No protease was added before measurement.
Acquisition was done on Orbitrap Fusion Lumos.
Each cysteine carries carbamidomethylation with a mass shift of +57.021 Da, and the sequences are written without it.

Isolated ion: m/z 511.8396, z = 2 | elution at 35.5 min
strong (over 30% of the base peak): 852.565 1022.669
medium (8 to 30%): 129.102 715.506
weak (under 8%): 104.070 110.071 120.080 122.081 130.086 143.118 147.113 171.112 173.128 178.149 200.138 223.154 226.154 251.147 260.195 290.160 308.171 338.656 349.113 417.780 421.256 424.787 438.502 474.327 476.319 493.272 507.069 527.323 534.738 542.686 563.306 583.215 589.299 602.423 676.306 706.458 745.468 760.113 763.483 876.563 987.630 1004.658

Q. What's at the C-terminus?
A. K = lysine.

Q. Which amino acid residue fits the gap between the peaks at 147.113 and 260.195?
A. The distance between the peaks is 113.082, which fits the residue mass of leucine or isoleucine (L/I), 113.084.

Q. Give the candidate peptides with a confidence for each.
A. AVHLKTLLK
Probability correct: 0.99

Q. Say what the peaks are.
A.
  110.071 Imm-H
  129.102 y1-H2O
  130.086 y1-NH3
  143.118 a2
  147.113 y1
  171.112 b2
  260.195 y2
  290.160 b3-H2O
  308.171 b3
  417.780 y7-H2O(2+)
  421.256 b4
  474.327 y4
  476.319 y8(2+)
  602.423 y5
  715.506 y6
  745.468 b7-H2O
  763.483 b7
  852.565 y7
  876.563 b8
  1022.669 precursor

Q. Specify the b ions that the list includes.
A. b2, b3, b4, b7 and b8.

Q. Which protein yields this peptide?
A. Proline-rich nuclear receptor coactivator 1 (PNRC1, Q12796), residues 316 to 324.

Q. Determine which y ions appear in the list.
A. y1, y2, y4, y5, y6, y7 and y8.